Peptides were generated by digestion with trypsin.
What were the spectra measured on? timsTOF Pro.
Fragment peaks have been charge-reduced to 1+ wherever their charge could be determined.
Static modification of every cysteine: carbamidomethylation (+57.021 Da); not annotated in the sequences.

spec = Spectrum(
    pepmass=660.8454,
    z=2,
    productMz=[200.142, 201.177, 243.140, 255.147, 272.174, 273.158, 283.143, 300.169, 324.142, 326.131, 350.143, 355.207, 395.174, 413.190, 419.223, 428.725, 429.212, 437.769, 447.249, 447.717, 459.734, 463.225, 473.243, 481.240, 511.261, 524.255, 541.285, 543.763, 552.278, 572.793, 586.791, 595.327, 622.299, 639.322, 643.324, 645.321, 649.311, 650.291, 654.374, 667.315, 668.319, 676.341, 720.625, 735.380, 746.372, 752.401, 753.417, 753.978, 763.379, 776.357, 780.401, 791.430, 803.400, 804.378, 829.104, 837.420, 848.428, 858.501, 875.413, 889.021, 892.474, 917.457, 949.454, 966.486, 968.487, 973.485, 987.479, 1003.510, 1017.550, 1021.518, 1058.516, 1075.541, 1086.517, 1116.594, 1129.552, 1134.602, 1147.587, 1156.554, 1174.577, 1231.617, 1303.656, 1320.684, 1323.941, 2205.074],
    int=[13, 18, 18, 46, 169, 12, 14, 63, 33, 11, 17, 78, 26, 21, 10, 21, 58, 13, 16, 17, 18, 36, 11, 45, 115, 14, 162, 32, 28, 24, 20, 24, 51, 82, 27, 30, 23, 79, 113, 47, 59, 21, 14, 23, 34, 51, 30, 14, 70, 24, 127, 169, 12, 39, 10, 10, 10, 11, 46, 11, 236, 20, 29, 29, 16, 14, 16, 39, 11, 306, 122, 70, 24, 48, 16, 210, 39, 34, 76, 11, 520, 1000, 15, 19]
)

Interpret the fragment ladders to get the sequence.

A precursor at m/z 660.8454 with charge 2+ means a neutral mass of 1319.676 Da.

Beginning at water plus a proton (19.018), read the y ions from the C-terminus:
y? 355.207: +336.189 = a gap, not read here
y? 541.285: +186.078 = W
y? 654.374: +113.089 = L/I
y? 791.430: +137.056 = H
y? 892.474: +101.044 = T
y? 1021.518: +129.044 = E
y? 1134.602: +113.084 = L/I
The whole peptide (MH+) lies 186.08 above the last y ion, matching W

Series: b; read from: N-terminus; start: a proton (1.007):
b2 300.169: +299.162 = a gap that could be L/I + W
b3 429.212: +129.043 = E
b5 667.315: +238.103 = a gap that could be H + T
b6 780.401: +113.086 = L/I
b7 966.486: +186.085 = W
b9 1174.577: +208.091 = a gap that could be A + H
Step from the last b ion to MH+ less water: 128.10 = K

That gives WLETHLW<208.091>K; these steps do not settle the rest. L stands for leucine or isoleucine, which have the same mass.

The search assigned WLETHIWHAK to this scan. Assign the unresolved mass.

HA accounts for the 208.091 gap (calc. 208.096).
Total: 1319.677 Da calculated, 1319.676 Da from the precursor.

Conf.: 99%
Fragment matches: [(355.207, "y3"), (541.285, "y4"), (654.374, "y5"), (791.430, "y6"), (892.474, "y7"), (1021.518, "y8"), (511.261, "y8++"), (1134.602, "y9"), (300.169, "b2"), (429.212, "b3"), (667.315, "b5"), (780.401, "b6"), (966.486, "b7"), (552.278, "b8++"), (1174.577, "b9"), (524.255, "y4-NH3"), (1003.510, "y8-H2O"), (1116.594, "y9-H2O"), (649.311, "b5-H2O"), (1156.554, "b9-H2O"), (272.174, "a2"), (639.322, "a5"), (1320.684, "prec"), (324.142, "WH internal"), (481.240, "LETH internal")]